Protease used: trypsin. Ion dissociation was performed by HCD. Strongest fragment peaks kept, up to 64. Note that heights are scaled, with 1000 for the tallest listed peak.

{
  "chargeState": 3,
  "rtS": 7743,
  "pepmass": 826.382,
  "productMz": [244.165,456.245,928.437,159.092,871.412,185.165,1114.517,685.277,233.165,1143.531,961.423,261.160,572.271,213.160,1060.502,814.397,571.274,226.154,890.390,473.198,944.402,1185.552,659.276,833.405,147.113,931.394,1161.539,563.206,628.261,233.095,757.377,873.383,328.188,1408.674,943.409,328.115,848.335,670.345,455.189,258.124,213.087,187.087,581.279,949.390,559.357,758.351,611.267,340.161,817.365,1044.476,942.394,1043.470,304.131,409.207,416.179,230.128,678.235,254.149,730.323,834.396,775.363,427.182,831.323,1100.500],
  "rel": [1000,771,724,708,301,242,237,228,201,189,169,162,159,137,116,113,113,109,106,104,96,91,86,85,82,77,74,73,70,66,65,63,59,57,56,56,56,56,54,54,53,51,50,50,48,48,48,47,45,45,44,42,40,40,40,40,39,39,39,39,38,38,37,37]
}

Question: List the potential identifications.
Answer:
  LVDEGNFDAVTMAWGGGSVDPDPK (prob. 99%)

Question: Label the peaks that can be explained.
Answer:
y1	147.113
W immonium	159.092
a2	185.165
int DP	213.087
b2	213.160
y2-H2O	226.154
int AW-CO	230.128
int TM	233.095
y2	244.165
int AW	258.124
int TMA	304.131
int DPD	328.115
b3	328.188
int VDPD	427.182
y4	456.245
y5	571.274
b6-NH3	611.267
y6	670.345
y7	757.377
b7	775.363
y8	814.397
y9	871.412
b8	890.390
y10	928.437
b9-H2O	943.409
b9-NH3	944.402
b9	961.423
b10-NH3	1043.470
b10-NH3 iso1	1044.476
b10	1060.502
y11	1114.517
b11-H2O	1143.531
b11	1161.539
y12	1185.552

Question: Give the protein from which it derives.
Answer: Peptide ABC transporter substrate-binding protein (AZI85_11030, A0A150WCA6, Bdellovibrio bacteriovorus), residues 423 to 446; the same sequence is also encoded elsewhere (other genes: 2).